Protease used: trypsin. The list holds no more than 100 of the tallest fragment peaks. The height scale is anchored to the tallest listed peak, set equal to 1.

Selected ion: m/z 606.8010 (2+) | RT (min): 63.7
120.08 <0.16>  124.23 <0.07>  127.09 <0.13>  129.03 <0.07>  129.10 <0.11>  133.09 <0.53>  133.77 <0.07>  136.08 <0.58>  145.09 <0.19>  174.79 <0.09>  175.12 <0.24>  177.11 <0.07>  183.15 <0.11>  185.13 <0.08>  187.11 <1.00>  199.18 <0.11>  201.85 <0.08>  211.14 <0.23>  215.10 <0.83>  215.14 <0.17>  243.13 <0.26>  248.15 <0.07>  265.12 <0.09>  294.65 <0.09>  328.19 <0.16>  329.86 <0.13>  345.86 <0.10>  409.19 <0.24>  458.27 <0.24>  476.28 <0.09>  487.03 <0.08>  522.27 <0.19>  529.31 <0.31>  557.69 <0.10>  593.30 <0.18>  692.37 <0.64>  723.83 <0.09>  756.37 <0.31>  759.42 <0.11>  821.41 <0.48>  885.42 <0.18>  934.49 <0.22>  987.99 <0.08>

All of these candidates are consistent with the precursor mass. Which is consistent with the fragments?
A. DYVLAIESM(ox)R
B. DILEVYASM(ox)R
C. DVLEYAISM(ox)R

Candidate C.

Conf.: 99%
Fragment matches:
- imm(Y), 136.08
- y1, 175.12
- int. AI, 185.13
- a2, 187.11
- b2, 215.10
- int. LE-28, 215.14
- int. LE, 243.13
- b3, 328.19
- y3, 409.19
- y4-64, 458.27
- y4, 522.27
- y5-64, 529.31
- y5, 593.30
- y6-64, 692.37
- y6, 756.37
- y7-64, 821.41
- y7, 885.42
- y8-64, 934.49